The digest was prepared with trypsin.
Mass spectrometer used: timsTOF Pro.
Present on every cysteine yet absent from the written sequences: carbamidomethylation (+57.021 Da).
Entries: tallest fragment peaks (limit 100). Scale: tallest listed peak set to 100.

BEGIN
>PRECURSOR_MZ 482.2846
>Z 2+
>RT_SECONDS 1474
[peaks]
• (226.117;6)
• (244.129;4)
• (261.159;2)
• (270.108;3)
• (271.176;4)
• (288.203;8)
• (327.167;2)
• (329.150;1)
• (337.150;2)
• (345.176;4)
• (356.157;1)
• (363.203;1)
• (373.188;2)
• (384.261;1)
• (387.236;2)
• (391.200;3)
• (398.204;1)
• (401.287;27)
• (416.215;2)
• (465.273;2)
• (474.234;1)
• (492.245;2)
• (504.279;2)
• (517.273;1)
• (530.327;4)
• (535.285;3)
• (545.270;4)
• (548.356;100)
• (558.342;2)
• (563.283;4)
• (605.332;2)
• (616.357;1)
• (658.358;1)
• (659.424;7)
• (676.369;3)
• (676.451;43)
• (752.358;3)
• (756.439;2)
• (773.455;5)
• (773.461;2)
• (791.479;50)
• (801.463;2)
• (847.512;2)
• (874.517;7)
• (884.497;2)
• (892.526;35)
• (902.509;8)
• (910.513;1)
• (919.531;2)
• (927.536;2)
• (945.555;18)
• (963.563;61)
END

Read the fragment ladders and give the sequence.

For precursor m/z 482.2846 and charge 2+: neutral mass 962.555 Da.

y ladder from the C-terminus, baseline water + proton = 19.018:
y2 288.203: +269.185 = a mass that would fit L/I + R
y3 401.287: +113.084 = L/I
y4 548.356: +147.069 = F
y5 676.451: +128.095 = K
y6 791.479: +115.028 = D
y7 892.526: +101.047 = T
From the last y ion up to MH+: 71.04 = A

From the N-terminus, the b series, with one proton (1.007) as its origin:
b 416.215: +415.208 = an unassigned stretch
b 563.283: +147.068 = F
b 676.369: +113.086 = L/I
Step from the last b ion to MH+ less water: 269.18 = a mass that would fit L/I + R

So far the sequence reads ATDKFL[269.185], with masses in place of the unread parts. Mass does not tell L from I, so L stands for either.

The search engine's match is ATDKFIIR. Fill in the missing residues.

269.185 = IR (calculated 269.185)
Its calculated mass is 962.555 Da, and the precursor gives 962.555.

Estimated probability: 99%
Peaks accounted for: y2 at 288.20 | y3 at 401.29 | y4 at 548.36 | y5 at 676.45 | y6 at 791.48 | y7 at 892.53 | b4 at 416.22 | b5 at 563.28 | b6 at 676.37 | y2-NH3 at 271.18 | y3-NH3 at 384.26 | y5-NH3 at 659.42 | y6-H2O at 773.46 | y6-H2O++ at 387.24 | y7-H2O at 874.52 | b3-H2O at 270.11 | b4-H2O at 398.20 | b5-H2O at 545.27 | b6-H2O at 658.36 | a5 at 535.29 | precursor at 963.56 | internal DK at 244.13 | internal FI at 261.16 | internal TDK-H2O at 327.17 | internal TDK at 345.18 | internal DKF at 391.20 | internal TDKF at 492.25 | internal DKFI at 504.28